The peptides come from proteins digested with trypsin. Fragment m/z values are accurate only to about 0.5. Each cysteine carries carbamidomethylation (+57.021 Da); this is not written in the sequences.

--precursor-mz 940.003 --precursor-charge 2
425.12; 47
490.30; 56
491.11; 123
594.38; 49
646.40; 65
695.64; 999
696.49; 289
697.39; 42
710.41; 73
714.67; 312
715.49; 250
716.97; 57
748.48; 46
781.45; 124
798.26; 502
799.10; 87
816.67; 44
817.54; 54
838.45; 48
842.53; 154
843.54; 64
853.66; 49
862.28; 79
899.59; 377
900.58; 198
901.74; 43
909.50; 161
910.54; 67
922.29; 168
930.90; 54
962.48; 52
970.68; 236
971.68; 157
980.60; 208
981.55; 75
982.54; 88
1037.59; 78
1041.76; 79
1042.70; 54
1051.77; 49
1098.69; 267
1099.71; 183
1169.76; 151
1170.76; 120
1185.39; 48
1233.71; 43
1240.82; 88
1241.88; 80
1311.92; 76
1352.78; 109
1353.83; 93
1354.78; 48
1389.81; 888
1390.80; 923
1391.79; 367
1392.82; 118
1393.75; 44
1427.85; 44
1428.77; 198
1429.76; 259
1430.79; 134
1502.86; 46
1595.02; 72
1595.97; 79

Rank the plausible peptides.
GVQPADAAAGAAGPVGVLTTR (almost certain)

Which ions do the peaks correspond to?
490.30,y4
646.40,y6
710.41,b8
781.45,b9
798.26,y18++
838.45,b10
842.53,y8
843.54,y8 isotope
899.59,y9
900.58,y9 isotope
909.50,b11
910.54,b11 isotope
962.48,b12-H2O
970.68,y10
971.68,y10 isotope
980.60,b12
981.55,b12 isotope
1037.59,b13
1041.76,y11
1042.70,y11 isotope
1098.69,y12
1099.71,y12 isotope
1169.76,y13
1170.76,y13 isotope
1233.71,b15
1240.82,y14
1241.88,y14 isotope
1311.92,y15
1389.81,b17
1390.80,b17 isotope
1502.86,b18
1595.02,y18
1595.97,y18 isotope

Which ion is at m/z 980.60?
m/z 980.60 represents b12, namely the first 12 residues (GVQPADAAAGAA), charge 1+.

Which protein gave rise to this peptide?
Uncharacterized protein (CHLRE_06g293516v5, A0A2K3DQF4), residues 271 to 291.

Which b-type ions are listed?
b8, b9, b10, b11, b12, b13, b15, b17 and b18.